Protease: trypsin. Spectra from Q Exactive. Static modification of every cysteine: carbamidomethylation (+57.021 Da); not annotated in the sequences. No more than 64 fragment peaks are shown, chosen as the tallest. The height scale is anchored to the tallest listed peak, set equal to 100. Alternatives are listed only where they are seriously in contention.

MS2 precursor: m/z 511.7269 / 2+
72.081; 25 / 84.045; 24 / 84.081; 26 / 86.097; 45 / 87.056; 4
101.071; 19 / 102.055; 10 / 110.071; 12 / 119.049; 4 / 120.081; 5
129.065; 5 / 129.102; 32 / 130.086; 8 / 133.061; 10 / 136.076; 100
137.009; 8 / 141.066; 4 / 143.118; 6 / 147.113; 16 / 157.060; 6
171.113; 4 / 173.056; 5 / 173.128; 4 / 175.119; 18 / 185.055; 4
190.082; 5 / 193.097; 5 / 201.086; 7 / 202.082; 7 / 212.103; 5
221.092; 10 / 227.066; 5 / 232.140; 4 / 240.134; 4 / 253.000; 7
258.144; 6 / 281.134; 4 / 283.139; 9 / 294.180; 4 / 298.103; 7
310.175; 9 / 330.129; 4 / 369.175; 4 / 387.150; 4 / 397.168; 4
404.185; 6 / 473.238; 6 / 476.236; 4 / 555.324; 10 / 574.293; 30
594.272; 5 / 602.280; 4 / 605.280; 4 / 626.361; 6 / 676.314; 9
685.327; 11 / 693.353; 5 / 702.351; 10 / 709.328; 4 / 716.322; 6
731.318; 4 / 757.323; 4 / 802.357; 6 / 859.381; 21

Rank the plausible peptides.
  YGAEEYYK 99%

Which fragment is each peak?
84.045: Imm-E-H2O, 84.081: Imm-K-NH3, 102.055: Imm-E, 129.102: y1-H2O, 130.086: y1-NH3, 136.076: Imm-Y, 147.113: y1, 193.097: a2, 221.092: b2, 310.175: y2, 330.129: int AEE, 387.150: int GAEE, 473.238: y3, 602.280: y4, 731.318: y5, 802.357: y6, 859.381: y7
Looks chimeric with: SNEKEQLQGLNDR, 3+, precursor 510.92. Ions: 175.119: y1, 202.082: b2, 404.185: y3, 574.293: y5, 702.351: y6, 716.322: b6